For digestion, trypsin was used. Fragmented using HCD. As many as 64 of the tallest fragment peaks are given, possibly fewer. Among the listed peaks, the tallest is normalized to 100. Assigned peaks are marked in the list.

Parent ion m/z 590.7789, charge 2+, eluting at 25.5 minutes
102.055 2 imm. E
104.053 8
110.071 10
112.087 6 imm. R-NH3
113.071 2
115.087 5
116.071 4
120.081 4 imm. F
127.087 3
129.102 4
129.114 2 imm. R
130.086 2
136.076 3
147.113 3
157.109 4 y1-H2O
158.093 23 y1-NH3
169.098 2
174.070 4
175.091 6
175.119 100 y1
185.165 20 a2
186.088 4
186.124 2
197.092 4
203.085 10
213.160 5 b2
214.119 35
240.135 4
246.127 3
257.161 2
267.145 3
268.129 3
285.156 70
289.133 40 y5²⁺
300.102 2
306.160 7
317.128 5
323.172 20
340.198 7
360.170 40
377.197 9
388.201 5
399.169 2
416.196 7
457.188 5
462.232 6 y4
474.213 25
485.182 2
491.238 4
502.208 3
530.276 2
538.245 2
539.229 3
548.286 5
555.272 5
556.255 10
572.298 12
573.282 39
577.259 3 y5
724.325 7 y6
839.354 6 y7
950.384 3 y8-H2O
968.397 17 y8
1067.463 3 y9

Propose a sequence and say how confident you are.
LVEDFDATDR
ID confidence: confident

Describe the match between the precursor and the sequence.
Calculation gives m/z 590.7777, hence an error of +2.1 ppm.

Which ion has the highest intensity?
m/z 175.119: y1, the last residue (R), charge 1+.

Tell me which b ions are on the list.
b2.

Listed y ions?
y1, y4, y5, y6, y7, y8 and y9.